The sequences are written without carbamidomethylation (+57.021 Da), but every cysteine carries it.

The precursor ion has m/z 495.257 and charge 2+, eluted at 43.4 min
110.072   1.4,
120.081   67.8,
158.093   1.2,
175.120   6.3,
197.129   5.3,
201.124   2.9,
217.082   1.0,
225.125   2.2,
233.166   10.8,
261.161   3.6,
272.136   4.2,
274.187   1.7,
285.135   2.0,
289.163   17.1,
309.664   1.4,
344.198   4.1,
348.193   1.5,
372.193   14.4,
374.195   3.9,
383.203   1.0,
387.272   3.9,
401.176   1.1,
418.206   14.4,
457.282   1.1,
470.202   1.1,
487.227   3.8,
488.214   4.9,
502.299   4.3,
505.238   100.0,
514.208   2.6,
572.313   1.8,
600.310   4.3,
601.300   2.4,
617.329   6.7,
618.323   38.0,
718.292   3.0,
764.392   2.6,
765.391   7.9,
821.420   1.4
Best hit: (-17.03)-QLFLSENR
Estimated confidence: almost certain
Theoretical neutral mass: 988.4978 Da
Matched intensity: 91%
Cleavages seen: 6 of 7
Peak assignments: 505.238 is y4; 120.081 is imm. F; 618.323 is y5; 289.163 is y2; 372.193 is b3; 418.206 is y3; 233.166 is int LF-CO; 765.391 is y6; 175.120 is y1; 197.129 is a2; 488.214 is y4-NH3; 600.310 is y5-H2O; 272.136 is y2-NH3; 344.198 is a3; 374.195 is y6-H2O++; 487.227 is y4-H2O; 261.161 is int LF; 201.124 is int LS; 601.300 is y5-NH3; 225.125 is b2; 572.313 is b5; 348.193 is int FLS; 309.664 is y5++; 158.093 is y1-NH3; 401.176 is y3-NH3; 383.203 is y6++; 217.082 is int SE

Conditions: This one is from Homo sapiens. Digest: trypsin. Frag. method: HCD.